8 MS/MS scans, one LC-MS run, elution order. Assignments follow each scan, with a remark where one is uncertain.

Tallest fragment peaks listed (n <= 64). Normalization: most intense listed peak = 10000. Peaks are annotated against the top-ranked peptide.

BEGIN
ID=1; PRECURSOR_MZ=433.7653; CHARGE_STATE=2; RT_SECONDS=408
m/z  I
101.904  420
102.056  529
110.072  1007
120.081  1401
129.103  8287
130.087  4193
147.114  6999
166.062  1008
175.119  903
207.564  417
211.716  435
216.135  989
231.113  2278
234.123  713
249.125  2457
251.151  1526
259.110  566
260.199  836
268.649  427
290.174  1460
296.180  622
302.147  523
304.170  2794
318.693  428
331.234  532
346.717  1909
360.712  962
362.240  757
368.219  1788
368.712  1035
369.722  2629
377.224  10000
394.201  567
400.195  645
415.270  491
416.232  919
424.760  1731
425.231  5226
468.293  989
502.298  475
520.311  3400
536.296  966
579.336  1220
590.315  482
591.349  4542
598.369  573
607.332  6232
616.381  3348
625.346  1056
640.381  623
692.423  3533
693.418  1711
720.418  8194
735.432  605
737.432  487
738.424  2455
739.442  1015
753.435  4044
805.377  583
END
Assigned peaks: imm. E 102.056 | imm. H 110.072 | y1-18 129.103 | y1-17 130.087 | y1 147.114 | b2 251.151 | y2 260.199 | b4^2 268.649 | b5^2 304.170 | y3 331.234 | b6^2 360.712 | y6-18^2 368.219 | y6-17^2 368.712 | y6^2 377.224 | prec-18^2 424.760 | b4 536.296 | a5 579.336 | y5-18 598.369 | b5 607.332 | y5 616.381 | a6 692.423 | b6 720.418 | y6-18 735.432 | y6 753.435
Candidates:
1. IHREALK - favoured

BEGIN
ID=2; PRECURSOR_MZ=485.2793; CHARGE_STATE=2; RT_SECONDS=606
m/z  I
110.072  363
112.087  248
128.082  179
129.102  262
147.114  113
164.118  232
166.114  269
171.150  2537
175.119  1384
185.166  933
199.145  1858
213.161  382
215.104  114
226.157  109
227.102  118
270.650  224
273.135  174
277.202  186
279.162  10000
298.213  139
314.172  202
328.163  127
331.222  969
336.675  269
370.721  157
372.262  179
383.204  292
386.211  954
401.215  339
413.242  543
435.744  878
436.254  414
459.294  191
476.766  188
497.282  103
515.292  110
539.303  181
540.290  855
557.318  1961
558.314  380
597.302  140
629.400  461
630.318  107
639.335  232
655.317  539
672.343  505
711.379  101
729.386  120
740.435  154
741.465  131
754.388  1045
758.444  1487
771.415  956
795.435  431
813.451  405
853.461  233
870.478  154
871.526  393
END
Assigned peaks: imm. R-17 112.087 | a2 171.150 | y1 175.119 | b2 199.145 | internal VD 215.104 | internal PE 227.102 | y4-17^2 270.650 | y4^2 279.162 | b3 298.213 | internal VVD 314.172 | y5-17^2 328.163 | y2 331.222 | y5^2 336.675 | internal PER 383.204 | y6^2 386.211 | b4 413.242 | y7^2 435.744 | prec-17^2 476.766 | y4-18 539.303 | y4-17 540.290 | y4 557.318 | b6 639.335 | y5-17 655.317 | y5 672.343 | y6-17 754.388 | y6 771.415 | b7 795.435 | y7-17 853.461 | y7 870.478
Candidates:
1. VVVDPERR - probable
Order taken from the database: P5-E6
Apparently also in the isolation window: VLEAVSPKK (2+), giving y1 147.114 | b2 213.161 | y3 372.262 | y4 459.294 | y6 629.400 | y7 758.444 | y8 871.526

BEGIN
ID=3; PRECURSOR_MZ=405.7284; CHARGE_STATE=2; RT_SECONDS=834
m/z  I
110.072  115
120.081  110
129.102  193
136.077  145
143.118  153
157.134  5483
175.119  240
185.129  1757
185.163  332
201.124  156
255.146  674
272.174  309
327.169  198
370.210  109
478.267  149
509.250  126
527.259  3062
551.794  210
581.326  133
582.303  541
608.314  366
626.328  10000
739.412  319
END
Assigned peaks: imm. H 110.072 | y1-18 129.102 | a2 157.134 | b2 185.129 | y7^2 370.210 | y6-18 608.314 | y6 626.328 | y7 739.412
Candidates:
1. ALGHEVGK - outside chance

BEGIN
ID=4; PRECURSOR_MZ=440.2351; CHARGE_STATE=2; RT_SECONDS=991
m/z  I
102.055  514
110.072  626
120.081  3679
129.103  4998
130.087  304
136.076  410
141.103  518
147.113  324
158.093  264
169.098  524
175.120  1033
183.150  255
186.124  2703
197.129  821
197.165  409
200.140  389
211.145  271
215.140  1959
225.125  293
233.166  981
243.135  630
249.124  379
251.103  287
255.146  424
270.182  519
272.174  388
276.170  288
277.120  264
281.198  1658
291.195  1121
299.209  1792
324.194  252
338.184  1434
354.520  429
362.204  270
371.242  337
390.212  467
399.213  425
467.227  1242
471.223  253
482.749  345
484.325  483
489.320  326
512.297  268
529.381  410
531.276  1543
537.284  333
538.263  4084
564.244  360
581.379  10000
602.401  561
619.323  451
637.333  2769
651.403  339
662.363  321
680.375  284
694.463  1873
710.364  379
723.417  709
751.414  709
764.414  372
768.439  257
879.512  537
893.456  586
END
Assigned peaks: a1 102.055 | imm. Y 136.076 | y1-17 158.093 | y1 175.120 | a2 215.140 | b2-18 225.125 | b2 243.135 | b3-18 324.194 | y2 338.184 | y3 467.227 | y4 538.263 | y5-18 619.323 | y5 637.333
Candidates:
1. ELVAEYR - probable
Order taken from the database: E1-L2
Apparently also in the isolation window: GKLPLVPR (2+), giving b2 186.124 | y2 272.174 | b3 299.209 | y3 371.242 | y4 484.325 | y5 581.379 | y6 694.463

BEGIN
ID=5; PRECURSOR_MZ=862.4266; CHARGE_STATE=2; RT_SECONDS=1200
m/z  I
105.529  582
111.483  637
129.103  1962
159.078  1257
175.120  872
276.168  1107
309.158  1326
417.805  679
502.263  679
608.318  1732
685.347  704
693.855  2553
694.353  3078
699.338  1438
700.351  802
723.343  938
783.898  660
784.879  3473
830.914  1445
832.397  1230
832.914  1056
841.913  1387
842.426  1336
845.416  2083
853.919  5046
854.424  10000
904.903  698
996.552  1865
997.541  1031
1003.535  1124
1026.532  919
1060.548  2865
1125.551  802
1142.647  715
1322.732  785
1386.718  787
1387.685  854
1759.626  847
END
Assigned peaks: no assignments
Candidates: none found

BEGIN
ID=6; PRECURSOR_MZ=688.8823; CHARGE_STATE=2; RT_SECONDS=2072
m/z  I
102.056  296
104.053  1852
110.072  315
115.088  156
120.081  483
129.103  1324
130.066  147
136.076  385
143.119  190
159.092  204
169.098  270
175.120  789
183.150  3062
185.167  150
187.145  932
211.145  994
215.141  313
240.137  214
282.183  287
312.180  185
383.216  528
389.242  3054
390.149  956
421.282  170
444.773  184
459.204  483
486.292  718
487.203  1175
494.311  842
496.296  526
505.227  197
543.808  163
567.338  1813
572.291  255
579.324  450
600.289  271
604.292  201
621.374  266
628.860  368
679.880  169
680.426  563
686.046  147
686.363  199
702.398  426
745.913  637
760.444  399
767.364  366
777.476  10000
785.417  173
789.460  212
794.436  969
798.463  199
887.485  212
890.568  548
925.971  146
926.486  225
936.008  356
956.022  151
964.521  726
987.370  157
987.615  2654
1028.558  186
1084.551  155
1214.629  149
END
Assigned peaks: no assignments
Candidates: none found

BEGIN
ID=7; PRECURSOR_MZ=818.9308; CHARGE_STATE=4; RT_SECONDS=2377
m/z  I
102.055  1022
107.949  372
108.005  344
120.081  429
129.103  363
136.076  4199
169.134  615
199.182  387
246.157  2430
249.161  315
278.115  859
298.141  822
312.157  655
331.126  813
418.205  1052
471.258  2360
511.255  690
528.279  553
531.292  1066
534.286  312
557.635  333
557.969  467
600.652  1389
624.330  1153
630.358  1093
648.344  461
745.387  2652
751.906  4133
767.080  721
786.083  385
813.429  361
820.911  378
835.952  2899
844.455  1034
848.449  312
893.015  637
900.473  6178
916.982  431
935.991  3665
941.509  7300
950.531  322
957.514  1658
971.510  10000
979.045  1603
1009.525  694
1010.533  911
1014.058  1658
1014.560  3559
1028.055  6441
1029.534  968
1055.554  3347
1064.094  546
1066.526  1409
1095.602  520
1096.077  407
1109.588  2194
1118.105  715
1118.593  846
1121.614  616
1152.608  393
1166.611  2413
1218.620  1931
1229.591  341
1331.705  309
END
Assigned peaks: imm. E 102.055 | imm. F 120.081 | imm. Y 136.076 | y2 246.157 | internal YN 278.115 | internal PAE 298.141 | internal PVD 312.157 | y4 418.205 | y9^2 471.258 | y10^2 528.279 | y5 531.292 | b15^3 557.635 | b15^3 13C 557.969 | b16^3 600.652 | b17^3 624.330 | y6 630.358 | y7 745.387 | b13^2 751.906 | b15^2 835.952 | y8 844.455 | b16^2 900.473 | b17^2 935.991 | y9 941.509 | b18^2 971.510 | b19^2 1028.055 | y10 1055.554 | b20^2 1109.588 | b21^2 1166.611 | y11 1218.620 | y12 1331.705
Candidates:
1. (ac)-FTKETIEDLRGGLPAEAALYNPVDVLGDAR - uncertain
2. FTK(ac)ETIEDLRGGLPAEAALYNPVDVLGDAR - outside chance

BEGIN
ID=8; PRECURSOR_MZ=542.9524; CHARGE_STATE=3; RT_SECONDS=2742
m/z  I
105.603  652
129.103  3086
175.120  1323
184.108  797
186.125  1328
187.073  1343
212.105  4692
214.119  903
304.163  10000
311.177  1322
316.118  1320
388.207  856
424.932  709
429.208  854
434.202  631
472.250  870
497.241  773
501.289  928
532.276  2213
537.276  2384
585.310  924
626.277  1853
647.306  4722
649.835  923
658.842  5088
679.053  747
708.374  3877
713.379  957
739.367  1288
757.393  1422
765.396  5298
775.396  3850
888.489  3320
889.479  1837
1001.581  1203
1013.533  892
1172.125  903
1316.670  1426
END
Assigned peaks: no assignments
Candidates: not identified

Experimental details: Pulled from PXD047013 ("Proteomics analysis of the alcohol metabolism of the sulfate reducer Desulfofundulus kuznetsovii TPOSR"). Sample: Desulfofundulus sp. TPOSR. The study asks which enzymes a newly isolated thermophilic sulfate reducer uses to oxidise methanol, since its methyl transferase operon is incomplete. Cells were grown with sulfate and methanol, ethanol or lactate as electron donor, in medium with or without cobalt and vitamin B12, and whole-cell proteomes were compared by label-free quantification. Protein digestion was performed with trypsin. Precursors were fragmented using HCD; instrument: Orbitrap Exploris 480.